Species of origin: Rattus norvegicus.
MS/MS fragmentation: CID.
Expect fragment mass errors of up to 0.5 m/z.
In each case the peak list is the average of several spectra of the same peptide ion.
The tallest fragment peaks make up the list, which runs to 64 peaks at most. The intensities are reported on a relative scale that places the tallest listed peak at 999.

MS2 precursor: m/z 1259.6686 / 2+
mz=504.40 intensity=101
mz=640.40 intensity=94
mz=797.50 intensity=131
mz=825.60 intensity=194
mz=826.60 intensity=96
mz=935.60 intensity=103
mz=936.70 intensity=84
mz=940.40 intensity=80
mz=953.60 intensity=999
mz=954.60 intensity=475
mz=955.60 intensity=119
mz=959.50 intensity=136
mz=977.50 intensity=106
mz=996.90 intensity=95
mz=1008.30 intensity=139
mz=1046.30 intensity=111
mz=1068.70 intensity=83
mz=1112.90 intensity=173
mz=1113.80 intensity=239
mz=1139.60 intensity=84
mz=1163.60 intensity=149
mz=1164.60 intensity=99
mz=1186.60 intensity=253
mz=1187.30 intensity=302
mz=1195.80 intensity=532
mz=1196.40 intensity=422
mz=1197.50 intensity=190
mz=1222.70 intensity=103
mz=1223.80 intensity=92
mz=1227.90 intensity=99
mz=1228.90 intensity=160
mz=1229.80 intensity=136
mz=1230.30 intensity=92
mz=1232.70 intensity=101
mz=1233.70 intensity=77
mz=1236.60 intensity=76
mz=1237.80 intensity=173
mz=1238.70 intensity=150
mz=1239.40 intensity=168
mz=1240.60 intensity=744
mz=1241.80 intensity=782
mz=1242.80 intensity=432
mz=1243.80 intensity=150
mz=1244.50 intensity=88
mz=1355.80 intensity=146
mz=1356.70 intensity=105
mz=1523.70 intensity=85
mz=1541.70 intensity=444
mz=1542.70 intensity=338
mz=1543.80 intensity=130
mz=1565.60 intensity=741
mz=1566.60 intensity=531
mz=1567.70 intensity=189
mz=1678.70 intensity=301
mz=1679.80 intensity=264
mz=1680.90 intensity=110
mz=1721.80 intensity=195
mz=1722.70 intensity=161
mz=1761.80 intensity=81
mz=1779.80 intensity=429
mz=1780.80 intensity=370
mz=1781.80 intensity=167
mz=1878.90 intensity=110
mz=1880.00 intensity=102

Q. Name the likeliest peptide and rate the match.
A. AVQEVLVTHGEDTADRPPVPIFK [99%]

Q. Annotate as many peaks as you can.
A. 640.40 (b6) | 797.50 (y7) | 940.40 (y17++) | 953.60 (y8) | 954.60 (y8 13C) | 959.50 (b9-H2O) | 977.50 (b9) | 996.90 (y18++) | 1139.60 (y10) | 1163.60 (b11) | 1164.60 (b11 13C) | 1186.60 (b22++) | 1222.70 (y11-H2O) | 1223.80 (y11-H2O 13C) | 1240.60 (y11) | 1523.70 (y14-H2O) | 1541.70 (y14) | 1542.70 (y14 13C) | 1565.60 (b15) | 1566.60 (b15 13C) | 1678.70 (y15) | 1679.80 (y15 13C) | 1721.80 (b16) | 1722.70 (b16 13C) | 1761.80 (y16-H2O) | 1779.80 (y16) | 1780.80 (y16 13C) | 1878.90 (y17) | 1880.00 (y17 13C)

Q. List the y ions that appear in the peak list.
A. y7, y8, y10, y11, y14, y15, y16, y17 and y18.

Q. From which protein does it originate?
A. Cytochrome P450 2D1 (Cyp2d1, P10633), residues 89 to 111 (shared; other genes: 1).